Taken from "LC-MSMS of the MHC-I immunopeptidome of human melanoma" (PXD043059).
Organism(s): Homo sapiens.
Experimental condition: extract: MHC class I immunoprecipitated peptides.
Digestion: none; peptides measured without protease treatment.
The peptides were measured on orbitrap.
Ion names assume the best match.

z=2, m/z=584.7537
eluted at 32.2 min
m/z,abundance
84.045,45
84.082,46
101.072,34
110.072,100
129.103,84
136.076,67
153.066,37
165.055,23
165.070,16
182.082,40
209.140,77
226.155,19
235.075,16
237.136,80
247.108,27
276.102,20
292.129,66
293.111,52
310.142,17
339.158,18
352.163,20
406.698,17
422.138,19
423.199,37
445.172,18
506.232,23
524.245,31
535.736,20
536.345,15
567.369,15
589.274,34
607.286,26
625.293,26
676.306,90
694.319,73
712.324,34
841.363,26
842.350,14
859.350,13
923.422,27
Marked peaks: y1 = 182.082 | y2 = 310.142 | b2 = 237.136 | b3 = 352.163 | b4 = 423.199 | b5 = 524.245 | b6 = 625.293 | b7 = 712.324 | b8 = 859.350 | y2-H2O = 292.129 | y2-NH3 = 293.111 | b5-H2O = 506.232 | b6-H2O = 607.286 | b7-H2O = 694.319 | b8-H2O = 841.363 | b9-CH4SO = 923.422 | a2 = 209.140 | internal SM[Oxidation] = 235.075 | internal M[Oxidation]Q = 276.102 | imm. Q-NH3 = 84.045 | imm. Q = 101.072 | imm. H = 110.072 | imm. Y = 136.076
Best match: HVDATTSM[Oxidation]QY
Probability correct: 99%
Bond coverage: 8 of 9 | From protein: Bridge-like lipid transfer protein family member 1 (BLTP1, Q2LD37) | Neutral mass: 1167.493 Da | Residues whose order the peaks leave open: H1-V2